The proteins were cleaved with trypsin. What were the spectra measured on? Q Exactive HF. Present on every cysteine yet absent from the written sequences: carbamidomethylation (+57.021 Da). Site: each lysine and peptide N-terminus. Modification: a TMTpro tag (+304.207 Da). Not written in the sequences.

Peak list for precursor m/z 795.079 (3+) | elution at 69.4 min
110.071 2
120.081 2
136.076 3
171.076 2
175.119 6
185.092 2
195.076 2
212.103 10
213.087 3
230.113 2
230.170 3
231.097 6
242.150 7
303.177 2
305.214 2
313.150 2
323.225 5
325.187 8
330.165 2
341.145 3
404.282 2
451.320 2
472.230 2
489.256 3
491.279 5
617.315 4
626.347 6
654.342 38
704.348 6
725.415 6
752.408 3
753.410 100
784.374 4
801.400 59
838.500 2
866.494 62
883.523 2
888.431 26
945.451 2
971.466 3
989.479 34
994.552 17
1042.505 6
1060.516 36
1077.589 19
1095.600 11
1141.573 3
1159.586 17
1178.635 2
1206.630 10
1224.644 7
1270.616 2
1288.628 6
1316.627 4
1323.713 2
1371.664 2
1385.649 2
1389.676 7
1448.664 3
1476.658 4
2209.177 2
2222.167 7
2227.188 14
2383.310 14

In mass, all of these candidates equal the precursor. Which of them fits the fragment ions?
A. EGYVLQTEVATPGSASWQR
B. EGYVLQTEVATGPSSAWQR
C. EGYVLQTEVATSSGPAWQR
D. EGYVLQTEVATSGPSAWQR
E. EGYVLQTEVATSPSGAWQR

E, namely EGYVLQTEVATSPSGAWQR.

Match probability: 99%
Annotation: 136.076 immonium Y, 175.119 y_1, 185.092 SP internal, 212.103 QT-H2O internal, 213.087 TE-H2O internal, 230.113 QT internal, 231.097 TE internal, 242.150 LQ internal, 303.177 y_2, 305.214 whole tag, 313.150 PSGA internal, 330.165 TEV internal, 472.230 y_3-NH3, 489.256 y_3, 491.279 b_2, 617.315 y_5, 626.347 a_3, 654.342 b_3, 704.348 y_6, 725.415 a_4, 753.410 b_4, 784.374 y_7-NH3, 801.400 y_7, 838.500 a_5, 866.494 b_5, 888.431 y_8, 971.466 y_9-H2O, 989.479 y_9, 994.552 b_6, 1042.505 y_10-H2O, 1060.516 y_10, 1077.589 b_7-H2O, 1095.600 b_7, 1141.573 y_11-H2O, 1159.586 y_11, 1206.630 b_8-H2O, 1224.644 b_8, 1270.616 y_12-H2O, 1288.628 y_12, 1323.713 b_9, 1371.664 y_13-H2O, 1389.676 y_13